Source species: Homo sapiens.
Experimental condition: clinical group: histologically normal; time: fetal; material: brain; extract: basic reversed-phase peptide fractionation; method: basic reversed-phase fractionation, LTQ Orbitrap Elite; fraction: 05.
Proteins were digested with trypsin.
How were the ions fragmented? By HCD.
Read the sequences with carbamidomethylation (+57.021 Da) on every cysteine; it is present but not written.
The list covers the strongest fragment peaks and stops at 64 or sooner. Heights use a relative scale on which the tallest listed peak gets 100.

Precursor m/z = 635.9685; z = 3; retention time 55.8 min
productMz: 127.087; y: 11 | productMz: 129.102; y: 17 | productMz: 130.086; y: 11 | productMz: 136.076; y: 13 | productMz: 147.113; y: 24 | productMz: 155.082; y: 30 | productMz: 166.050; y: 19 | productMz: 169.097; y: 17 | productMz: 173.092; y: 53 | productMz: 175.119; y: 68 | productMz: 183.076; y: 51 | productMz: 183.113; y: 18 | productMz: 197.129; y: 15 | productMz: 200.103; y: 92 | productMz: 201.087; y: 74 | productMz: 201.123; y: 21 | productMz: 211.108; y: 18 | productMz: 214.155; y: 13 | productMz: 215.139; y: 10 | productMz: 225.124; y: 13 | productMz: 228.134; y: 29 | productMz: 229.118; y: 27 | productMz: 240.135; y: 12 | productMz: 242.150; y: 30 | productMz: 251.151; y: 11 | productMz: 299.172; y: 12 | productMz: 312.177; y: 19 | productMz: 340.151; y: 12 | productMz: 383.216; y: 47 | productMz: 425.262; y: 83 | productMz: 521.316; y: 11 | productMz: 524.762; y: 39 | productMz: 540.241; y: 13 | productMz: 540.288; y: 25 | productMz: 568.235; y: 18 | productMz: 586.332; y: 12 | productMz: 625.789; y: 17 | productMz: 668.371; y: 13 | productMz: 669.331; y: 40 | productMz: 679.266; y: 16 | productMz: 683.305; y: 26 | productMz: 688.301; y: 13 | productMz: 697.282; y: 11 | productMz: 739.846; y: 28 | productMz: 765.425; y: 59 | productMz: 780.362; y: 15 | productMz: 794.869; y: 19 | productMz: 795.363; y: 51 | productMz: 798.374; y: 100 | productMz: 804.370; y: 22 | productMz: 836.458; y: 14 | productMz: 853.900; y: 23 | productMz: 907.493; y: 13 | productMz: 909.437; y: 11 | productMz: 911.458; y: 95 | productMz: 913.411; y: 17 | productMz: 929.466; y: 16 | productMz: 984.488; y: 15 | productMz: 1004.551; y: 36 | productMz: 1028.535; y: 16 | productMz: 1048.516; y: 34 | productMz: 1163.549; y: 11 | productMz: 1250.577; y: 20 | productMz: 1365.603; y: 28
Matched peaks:
m/z 798.374: y6
m/z 911.458: y7
m/z 200.103: b2
m/z 425.262: y3
m/z 175.119: y1
m/z 183.076: b2-NH3
m/z 795.363: y13-H2O²⁺
m/z 669.331: y5
m/z 524.762: y8²⁺
m/z 1048.516: y8
m/z 228.134: int. QV
m/z 1365.603: y11
m/z 739.846: y12²⁺
m/z 229.118: int. VQ(deam)
m/z 683.305: y11²⁺
m/z 540.288: y4
m/z 853.900: y14²⁺
m/z 804.370: y13²⁺
m/z 201.123: int. VQ(deam)-CO
m/z 1250.577: y10
m/z 312.177: y2
m/z 625.789: y10²⁺
m/z 780.362: y6-H2O
m/z 299.172: b3
m/z 1163.549: y9
m/z 251.151: int. HL
Best candidate: AQVQ(deam)LDSDHLEEDIHR
Estimated probability: 99%
Other possibilities: none
Theoretical neutral mass: 1904.8864 Da | Error: -1.4 ppm | Intensity explained: 56% | From protein: Neurofilament medium polypeptide (NEFM, P07197) | Residues: 169-184 | Observed mass: 1904.884 Da | Stretches of unproven order: A1-Q2